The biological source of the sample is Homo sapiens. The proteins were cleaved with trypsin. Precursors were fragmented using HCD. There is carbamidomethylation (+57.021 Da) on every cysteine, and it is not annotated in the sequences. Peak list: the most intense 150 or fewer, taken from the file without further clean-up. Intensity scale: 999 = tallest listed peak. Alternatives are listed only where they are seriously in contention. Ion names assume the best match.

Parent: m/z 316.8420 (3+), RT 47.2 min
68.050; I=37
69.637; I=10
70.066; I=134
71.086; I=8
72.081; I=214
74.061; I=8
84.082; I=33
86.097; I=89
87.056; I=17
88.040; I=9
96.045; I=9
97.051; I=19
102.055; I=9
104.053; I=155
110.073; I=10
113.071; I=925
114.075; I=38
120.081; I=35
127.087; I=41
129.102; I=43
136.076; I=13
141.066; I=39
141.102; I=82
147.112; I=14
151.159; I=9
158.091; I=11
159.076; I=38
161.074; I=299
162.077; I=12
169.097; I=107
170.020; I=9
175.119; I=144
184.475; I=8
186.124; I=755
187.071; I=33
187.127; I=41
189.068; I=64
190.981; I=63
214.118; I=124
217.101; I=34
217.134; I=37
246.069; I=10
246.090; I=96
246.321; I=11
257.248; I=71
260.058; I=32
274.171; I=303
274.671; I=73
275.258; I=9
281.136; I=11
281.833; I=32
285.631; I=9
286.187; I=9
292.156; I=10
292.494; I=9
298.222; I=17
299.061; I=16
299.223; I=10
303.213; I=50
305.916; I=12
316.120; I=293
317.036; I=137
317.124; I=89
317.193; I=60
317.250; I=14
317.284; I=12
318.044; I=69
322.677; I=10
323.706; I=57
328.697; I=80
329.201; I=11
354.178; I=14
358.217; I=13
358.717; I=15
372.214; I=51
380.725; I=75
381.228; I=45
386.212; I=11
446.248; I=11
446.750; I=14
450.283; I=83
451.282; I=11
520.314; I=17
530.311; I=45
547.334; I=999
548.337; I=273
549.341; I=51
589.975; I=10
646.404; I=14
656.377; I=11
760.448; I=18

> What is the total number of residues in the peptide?
8 residues in total.

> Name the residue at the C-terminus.
Residue: arginine (R).

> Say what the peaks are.
y(1) +R at 175.119, y(2) +K at 303.213, y(3) +F at 450.283, y(4) +P at 547.334, y(4)^2+ at 274.171, y(5) +V at 646.404, y(5)^2+ at 323.706, y(6) +N at 760.448, y(6)^2+ at 380.725, y(7)^2+ +M at 446.248, b(2) +GM at 189.068, y(1)-17 at 158.091, y(2)-17 at 286.187, y(3)-17^2+ at 217.134, y(4)-17 at 530.311, y(6)-17^2+ at 372.214, a(2) at 161.074, internal NV-28 at 186.124, internal NV at 214.118, internal MN at 246.090, Imm-P at 70.066, Imm-V at 72.081, Imm-K-17 at 84.082, Imm-N at 87.056, Imm-M at 104.053, Imm-F at 120.081, a(2) M+1 at 162.077, internal NV-28 M+1 at 187.127, y(4)^2+ M+1 at 274.671, y(6)^2+ M+1 at 381.228, y(4) M+1 at 548.337, y(4) M+2 at 549.341

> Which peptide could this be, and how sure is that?
1. GMNVPFKR - almost certain, 99%

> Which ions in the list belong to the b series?
b2.